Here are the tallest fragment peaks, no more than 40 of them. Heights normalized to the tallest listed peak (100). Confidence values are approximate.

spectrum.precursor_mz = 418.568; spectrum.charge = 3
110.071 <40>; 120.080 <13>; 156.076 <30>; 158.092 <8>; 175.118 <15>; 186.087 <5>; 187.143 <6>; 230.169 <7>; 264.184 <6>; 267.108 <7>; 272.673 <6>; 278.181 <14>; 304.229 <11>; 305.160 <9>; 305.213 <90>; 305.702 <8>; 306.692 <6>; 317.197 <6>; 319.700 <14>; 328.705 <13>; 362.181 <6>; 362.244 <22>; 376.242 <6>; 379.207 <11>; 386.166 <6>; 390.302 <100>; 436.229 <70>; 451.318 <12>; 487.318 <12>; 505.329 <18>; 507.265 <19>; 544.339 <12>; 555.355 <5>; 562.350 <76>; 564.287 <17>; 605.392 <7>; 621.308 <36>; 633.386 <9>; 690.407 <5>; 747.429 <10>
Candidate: [TMTpro]-LSGAGGAGGFR
Confidence: high
Modified residues: a TMTpro tag on the N-terminus; Share of listed intensity explained: 71%; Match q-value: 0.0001; Taxon: Homo sapiens
Peaks accounted for:
120.080 immonium F
158.092 y1-NH3
175.118 y1
186.087 int(GAG)
305.160 y2-NH3
305.213 tag ion
362.181 y3-NH3
379.207 y3
390.302 a1
436.229 y4
487.318 b2-H2O
505.329 b2
507.265 y5
544.339 b3-H2O
562.350 b3
564.287 y6
605.392 a4
621.308 y7
633.386 b4
690.407 b5
747.429 b6

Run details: Source organism: Homo sapiens. Urea lysis, reduction and alkylation, chloroform-methanol precipitation, LysC/trypsin digestion, TMT labelling, basic pH reversed-phase fractionation (96 concatenated to 24, 12 analysed), LC-MS/MS on Orbitrap Eclipse. Conditions of this sample: material: Merkel cell carcinoma cells. The digest was prepared with trypsin. Precursors were fragmented using HCD; instrument: Orbitrap Eclipse.